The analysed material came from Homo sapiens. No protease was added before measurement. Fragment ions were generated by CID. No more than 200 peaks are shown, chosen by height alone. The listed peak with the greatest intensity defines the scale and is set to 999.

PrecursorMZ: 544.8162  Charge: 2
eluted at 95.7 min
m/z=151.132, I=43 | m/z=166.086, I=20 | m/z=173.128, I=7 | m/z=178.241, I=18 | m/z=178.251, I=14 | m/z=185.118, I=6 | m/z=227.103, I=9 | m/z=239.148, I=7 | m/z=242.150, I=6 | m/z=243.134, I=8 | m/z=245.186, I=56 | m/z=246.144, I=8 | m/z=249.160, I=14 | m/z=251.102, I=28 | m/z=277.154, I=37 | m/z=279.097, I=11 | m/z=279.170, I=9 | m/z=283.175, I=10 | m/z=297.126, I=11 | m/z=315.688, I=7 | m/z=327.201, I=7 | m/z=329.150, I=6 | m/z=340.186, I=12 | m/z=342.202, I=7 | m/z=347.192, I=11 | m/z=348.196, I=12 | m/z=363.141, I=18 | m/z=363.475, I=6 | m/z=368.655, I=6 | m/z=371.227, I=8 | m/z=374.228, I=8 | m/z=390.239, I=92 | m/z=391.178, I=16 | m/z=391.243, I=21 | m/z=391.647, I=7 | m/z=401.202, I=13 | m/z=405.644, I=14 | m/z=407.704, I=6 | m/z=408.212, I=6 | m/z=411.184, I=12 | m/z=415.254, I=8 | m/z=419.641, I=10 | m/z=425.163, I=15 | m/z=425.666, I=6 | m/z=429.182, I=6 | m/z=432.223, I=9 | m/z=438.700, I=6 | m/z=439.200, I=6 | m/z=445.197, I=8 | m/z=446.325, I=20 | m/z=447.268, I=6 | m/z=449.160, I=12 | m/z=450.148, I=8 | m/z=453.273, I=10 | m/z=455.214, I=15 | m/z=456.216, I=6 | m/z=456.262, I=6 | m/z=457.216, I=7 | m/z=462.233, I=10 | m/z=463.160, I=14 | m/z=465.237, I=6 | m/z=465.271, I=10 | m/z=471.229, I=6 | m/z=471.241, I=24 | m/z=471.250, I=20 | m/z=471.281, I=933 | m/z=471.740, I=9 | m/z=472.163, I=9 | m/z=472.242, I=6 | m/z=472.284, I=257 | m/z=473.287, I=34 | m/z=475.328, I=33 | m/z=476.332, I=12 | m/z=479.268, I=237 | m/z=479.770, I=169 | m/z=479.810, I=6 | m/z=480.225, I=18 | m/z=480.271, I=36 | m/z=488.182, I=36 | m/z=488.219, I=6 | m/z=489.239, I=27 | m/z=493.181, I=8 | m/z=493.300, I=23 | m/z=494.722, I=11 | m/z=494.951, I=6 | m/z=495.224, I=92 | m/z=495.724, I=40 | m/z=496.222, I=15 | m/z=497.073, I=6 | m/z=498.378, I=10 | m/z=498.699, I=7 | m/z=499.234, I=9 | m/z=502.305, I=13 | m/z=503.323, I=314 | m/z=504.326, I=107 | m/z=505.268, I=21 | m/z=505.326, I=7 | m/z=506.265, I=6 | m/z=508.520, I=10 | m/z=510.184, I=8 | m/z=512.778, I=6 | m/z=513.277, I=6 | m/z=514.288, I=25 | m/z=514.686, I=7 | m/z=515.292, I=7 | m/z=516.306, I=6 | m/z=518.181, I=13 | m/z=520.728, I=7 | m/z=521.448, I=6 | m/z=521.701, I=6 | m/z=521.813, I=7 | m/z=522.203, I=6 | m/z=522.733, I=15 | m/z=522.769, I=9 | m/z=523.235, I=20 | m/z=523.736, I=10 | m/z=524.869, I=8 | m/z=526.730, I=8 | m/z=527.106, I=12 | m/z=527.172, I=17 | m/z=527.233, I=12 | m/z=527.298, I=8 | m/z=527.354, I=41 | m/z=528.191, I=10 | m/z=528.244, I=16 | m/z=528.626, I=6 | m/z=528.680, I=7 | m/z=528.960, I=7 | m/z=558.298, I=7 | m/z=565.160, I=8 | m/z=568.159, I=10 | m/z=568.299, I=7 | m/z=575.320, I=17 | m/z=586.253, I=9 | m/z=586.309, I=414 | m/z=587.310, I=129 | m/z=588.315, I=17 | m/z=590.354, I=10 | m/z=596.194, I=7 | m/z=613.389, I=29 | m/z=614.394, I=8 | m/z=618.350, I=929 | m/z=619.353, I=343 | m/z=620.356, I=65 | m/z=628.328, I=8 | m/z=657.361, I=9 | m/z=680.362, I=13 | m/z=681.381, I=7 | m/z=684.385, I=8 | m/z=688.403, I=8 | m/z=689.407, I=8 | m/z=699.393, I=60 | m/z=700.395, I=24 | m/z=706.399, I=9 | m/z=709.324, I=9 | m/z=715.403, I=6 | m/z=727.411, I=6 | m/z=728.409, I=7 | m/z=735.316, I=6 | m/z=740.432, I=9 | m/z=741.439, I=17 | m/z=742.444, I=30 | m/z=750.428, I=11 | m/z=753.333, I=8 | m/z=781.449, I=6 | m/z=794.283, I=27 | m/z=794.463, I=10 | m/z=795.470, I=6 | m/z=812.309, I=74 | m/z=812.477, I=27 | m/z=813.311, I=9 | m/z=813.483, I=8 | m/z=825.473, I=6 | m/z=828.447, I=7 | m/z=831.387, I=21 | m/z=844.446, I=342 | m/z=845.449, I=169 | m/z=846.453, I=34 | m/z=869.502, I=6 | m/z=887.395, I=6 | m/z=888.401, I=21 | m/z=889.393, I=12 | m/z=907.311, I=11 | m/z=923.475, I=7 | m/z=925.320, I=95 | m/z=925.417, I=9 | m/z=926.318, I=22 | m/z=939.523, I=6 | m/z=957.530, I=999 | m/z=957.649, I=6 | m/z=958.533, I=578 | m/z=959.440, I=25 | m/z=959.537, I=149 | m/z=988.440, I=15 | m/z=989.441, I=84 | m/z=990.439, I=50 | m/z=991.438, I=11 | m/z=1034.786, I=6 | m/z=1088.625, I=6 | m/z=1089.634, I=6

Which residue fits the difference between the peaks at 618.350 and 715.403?
That is a gap of 97.053, so it matches proline (P) (residue mass 97.053).

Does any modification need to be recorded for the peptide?
No reportable modification.

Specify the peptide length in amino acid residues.
The peptide has 9 residues.

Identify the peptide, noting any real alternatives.
IYILDPELL, probability 99%

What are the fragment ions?
245.19: y2
374.23: y3
471.28: y4
586.31: y5
699.39: y6
812.48: y7
277.15: b2
390.24: b3
503.32: b4
618.35: b5
715.40: b6
844.45: b7
957.53: b8
453.27: y4-H2O
568.30: y5-H2O
681.38: y6-H2O
794.46: y7-H2O
939.52: b8-H2O
249.16: a2
475.33: a4
590.35: a5
1088.63: p
227.10: PE internal
243.13: EL internal
340.19: PEL internal
342.20: ILD internal
455.21: LDPE internal
505.27: YILD internal
391.24: b3 isotope
456.22: LDPE internal isotope
476.33: a4 isotope
504.33: b4 isotope
505.33: b4 2nd isotope
587.31: y5 isotope
588.32: y5 2nd isotope
619.35: b5 isotope
620.36: b5 2nd isotope
700.40: y6 isotope
795.47: y7-H2O isotope
813.48: y7 isotope
845.45: b7 isotope
846.45: b7 2nd isotope
958.53: b8 isotope
959.54: b8 2nd isotope
1089.63: p isotope
Probable co-eluting peptide: SLLNFLPEGV (2+, m/z 544.80): y4 401.20, y5 514.29, b5 575.32, b6 688.40